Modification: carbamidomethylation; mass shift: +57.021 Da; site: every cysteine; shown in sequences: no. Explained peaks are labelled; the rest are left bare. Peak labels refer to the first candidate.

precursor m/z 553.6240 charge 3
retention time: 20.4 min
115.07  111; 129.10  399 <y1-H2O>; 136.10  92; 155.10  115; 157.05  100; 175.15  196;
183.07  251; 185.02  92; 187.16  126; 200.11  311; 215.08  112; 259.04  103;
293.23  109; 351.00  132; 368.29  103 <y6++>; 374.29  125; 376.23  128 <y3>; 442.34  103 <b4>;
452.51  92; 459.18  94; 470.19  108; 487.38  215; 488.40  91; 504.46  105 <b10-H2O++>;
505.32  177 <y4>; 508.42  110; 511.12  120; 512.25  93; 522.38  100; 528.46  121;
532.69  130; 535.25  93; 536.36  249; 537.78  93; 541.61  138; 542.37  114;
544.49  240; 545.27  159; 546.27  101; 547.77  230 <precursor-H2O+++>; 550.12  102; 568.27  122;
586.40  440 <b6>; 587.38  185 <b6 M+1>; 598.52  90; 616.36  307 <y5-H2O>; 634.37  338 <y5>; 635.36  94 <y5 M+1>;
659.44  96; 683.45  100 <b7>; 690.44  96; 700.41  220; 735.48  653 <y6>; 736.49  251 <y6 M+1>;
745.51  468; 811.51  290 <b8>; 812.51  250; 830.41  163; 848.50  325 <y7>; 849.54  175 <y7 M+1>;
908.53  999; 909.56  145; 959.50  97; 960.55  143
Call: KLAESGPQLTEEQTK (99%)
Calculated mass: 1657.8523 Da
Matched intensity: 37%
Bonds covered: 8 of 14
Protein match: EF-hand domain-containing protein (TGME49_230350, A0A125YWX8)
Position in protein: 536-550
Order taken from the database: K1-E4, S5-G6, Q13-K15

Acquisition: The sample under study is from Toxoplasma gondii. Digestion: trypsin. Data acquired on Orbitrap Eclipse. MS2 resolution: low (0.5 m/z tolerance).